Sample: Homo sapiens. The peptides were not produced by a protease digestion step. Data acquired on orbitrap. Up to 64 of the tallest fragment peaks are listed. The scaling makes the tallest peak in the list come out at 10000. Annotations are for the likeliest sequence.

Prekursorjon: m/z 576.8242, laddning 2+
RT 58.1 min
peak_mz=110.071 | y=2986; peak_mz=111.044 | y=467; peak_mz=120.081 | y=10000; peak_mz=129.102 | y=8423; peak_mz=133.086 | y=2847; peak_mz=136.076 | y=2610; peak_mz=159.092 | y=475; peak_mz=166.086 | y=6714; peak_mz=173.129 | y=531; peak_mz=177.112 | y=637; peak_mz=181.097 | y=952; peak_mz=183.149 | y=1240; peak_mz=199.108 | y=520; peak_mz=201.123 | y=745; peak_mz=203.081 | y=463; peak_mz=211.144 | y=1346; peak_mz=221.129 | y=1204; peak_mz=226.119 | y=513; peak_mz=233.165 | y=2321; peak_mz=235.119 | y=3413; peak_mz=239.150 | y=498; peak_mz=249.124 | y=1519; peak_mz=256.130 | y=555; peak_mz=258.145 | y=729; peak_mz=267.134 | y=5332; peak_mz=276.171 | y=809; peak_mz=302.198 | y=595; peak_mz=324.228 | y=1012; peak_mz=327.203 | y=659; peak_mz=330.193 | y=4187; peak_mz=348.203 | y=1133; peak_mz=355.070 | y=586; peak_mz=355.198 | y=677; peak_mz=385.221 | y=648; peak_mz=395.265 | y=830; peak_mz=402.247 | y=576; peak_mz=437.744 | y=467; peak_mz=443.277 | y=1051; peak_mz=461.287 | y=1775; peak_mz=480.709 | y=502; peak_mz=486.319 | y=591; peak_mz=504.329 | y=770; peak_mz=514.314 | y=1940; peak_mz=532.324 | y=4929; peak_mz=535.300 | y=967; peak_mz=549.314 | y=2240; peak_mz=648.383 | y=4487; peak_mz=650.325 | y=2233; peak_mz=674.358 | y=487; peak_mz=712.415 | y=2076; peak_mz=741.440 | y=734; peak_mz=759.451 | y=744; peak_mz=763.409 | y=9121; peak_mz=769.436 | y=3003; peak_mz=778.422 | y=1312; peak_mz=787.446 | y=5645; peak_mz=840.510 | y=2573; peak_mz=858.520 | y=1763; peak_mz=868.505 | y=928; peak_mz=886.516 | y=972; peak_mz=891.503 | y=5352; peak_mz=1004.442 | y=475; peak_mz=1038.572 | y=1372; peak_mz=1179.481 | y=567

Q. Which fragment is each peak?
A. 166.086 (y1), 267.134 (y2), 235.119 (b2), 348.203 (b3), 461.287 (b4), 532.324 (b5), 787.446 (b8), 886.516 (b9), 249.124 (y2-H2O), 674.358 (y7-H2O), 330.193 (b3-H2O), 443.277 (b4-H2O), 514.314 (b5-H2O), 712.415 (b7-H2O), 769.436 (b8-H2O), 385.221 (b8-H2O^2), 868.505 (b9-H2O), 504.329 (a5), 759.451 (a8), 858.520 (a9), 173.129 (internal-VT-CO), 181.097 (internal-PT-H2O), 183.149 (internal-PI-CO), 199.108 (internal-PT), 201.123 (internal-VT), 211.144 (internal-PI), 256.130 (internal-PTG), 258.145 (internal-TGV), 324.228 (internal-PII), 355.198 (internal-PTGV), 395.265 (internal-PIIA), 110.071 (imm. H), 120.081 (imm. F)

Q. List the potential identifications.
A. HPIIAPTGVTF
Reliability: almost certain, 99%

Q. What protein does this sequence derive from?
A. Collagen alpha-2(IV) chain (COL4A2, P08572), residues 259 to 269.

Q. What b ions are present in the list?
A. b2, b3, b4, b5, b8 and b9.

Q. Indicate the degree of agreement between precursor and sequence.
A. The error is 0.0 ppm, given a calculated m/z of 576.8242.

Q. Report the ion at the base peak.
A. The ion at m/z 120.081 is imm. F, corresponding to the immonium ion of phenylalanine.